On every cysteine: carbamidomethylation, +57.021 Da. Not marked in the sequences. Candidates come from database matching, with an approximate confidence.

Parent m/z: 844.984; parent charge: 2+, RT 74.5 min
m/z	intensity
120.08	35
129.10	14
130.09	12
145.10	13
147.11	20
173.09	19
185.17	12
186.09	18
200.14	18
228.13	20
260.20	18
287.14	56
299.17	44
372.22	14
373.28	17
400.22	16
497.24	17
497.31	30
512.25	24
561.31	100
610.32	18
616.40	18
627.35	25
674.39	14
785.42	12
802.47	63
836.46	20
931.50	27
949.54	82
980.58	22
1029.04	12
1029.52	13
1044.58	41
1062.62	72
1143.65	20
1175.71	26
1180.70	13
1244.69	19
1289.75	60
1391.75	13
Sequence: TANINLLFGEGSVILK
How sure: firm
Mods: none
Formula: C77H129N19O23
Calculated monoisotopic mass: 1687.9509 Da
Explained intensity: 59%
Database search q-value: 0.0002
Protein's organism: Danio rerio
Precursor neutral mass: 1687.953 Da
Residues the ladder does not order: T1-A2, G9-E10, G11-V13
Explained peaks: y9 = 949.54, y10 = 1062.62, y8 = 802.47, y12 = 1289.75, b3 = 287.14, F immonium = 120.08, y11 = 1175.71, b6 = 627.35, internal NI = 228.13, y1 = 147.11, b2 = 173.09, y6 = 616.40, b6-17 = 610.32, internal NI-28 = 200.14, y2 = 260.20, b5-17 = 497.24, y3 = 373.28, b4 = 400.22, y1-18 = 129.10, a4 = 372.22, a2 = 145.10, y1-17 = 130.09
Likely also present: QGLFTVLEQIPGM(ox)IK [z=2] - b2 = 186.09, b3 = 299.17, y5 = 561.31, y6 = 674.39, y8 = 931.50, y9 = 1044.58, y10 = 1143.65

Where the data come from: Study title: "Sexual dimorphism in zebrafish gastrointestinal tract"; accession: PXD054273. Source species: Danio rerio. Sample details: material: gastrointestinal tract. Peptides were generated by digestion with trypsin. The mass spectrometer used was Q Exactive HF, with HCD as the fragmentation method.